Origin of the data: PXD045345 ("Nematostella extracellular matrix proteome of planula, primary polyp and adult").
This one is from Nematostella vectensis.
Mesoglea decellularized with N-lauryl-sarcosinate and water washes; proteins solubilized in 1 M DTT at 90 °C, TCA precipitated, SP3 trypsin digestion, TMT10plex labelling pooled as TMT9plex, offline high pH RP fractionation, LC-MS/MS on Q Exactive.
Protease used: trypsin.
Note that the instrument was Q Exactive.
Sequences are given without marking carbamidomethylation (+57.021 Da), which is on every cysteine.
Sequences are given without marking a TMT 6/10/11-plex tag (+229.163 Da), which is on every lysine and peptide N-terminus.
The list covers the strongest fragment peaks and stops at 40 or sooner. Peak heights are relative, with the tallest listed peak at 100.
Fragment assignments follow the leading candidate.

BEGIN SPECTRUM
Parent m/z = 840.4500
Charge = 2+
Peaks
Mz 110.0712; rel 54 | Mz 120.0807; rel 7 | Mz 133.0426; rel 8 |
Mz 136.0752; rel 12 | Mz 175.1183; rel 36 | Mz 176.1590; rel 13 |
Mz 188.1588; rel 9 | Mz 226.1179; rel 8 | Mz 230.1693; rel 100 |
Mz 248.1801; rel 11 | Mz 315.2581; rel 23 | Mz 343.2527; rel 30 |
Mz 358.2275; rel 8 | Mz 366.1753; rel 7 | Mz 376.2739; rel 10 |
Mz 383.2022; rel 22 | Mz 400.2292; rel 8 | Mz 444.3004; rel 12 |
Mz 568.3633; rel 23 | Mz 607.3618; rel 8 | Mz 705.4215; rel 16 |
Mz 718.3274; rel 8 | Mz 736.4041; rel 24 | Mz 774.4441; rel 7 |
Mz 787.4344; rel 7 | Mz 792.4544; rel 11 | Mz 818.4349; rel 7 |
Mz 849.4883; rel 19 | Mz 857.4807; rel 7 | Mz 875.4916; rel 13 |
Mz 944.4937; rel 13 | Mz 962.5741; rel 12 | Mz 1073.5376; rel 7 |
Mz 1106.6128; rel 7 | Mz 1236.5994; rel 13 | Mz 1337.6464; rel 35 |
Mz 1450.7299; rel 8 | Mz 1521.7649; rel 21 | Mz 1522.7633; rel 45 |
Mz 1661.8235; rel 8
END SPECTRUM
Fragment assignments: 175.1183 [y(1) +R]; 400.2292 [y(3) +PQ]; 718.3274 [y(6) +TGC]; 944.4937 [y(8) +LI]; 1073.5376 [y(9) +E]; 1236.5994 [y(10) +Y]; 1337.6464 [y(11) +T]; 343.2527 [b(1) +I]; 444.3004 [b(2) +T]; 607.3618 [b(3) +Y]; 736.4041 [b(4) +E]; 849.4883 [b(5) +L]; 962.5741 [b(6) +I]; 383.2022 [y(3)-NH3]; 315.2581 [a(1)]; 226.1179 [PQ internal]; 133.0426 [Imm-C(cam)]; 136.0752 [Imm-Y]; 230.1693 [whole tag]
Top hit: ITYELITGCPQR
Est. probability: 0.99
Mods: only the fixed ones | Molecular formula: C71[13C]4H123N18[15N]O22S | Matched intensity: 57% | Cleavages seen: 8 of 11 | Protein match: BIG2 domain-containing protein (NEMVEDRAFT_v1g243793, A7S9N9) | Neutral mass: 1678.885 Da